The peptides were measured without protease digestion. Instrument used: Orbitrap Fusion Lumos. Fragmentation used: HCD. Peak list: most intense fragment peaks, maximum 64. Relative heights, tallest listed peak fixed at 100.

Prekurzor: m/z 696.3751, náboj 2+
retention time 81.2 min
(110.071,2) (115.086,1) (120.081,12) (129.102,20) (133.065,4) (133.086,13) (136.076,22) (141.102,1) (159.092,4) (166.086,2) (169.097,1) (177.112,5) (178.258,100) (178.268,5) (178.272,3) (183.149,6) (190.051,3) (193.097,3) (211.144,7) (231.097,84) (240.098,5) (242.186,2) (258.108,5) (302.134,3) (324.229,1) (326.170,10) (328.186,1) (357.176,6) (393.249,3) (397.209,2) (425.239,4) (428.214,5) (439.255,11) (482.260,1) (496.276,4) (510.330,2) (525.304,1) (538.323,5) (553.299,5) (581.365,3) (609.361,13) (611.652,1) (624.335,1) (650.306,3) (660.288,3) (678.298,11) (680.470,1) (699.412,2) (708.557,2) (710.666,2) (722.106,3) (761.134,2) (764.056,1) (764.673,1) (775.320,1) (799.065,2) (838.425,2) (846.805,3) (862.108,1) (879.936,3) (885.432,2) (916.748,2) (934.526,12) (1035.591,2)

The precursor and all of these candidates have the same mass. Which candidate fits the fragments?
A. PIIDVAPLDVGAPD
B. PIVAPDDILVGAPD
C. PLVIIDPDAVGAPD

It's A: PIIDVAPLDVGAPD.

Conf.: 0.99
Ions assigned:
| m/z | ion |
|---|---|
| 231.097 | y2 |
| 302.134 | y3 |
| 211.144 | b2 |
| 324.229 | b3 |
| 439.255 | b4 |
| 538.323 | b5 |
| 609.361 | b6 |
| 934.526 | b9 |
| 183.149 | a2 |
| 510.330 | a5 |
| 581.365 | a6 |
| 326.170 | int. PLD |
| 328.186 | int. IDV |
| 397.209 | int. APLD |
| 425.239 | int. PLDV |
| 482.260 | int. PLDVG |
| 553.299 | int. PLDVGA |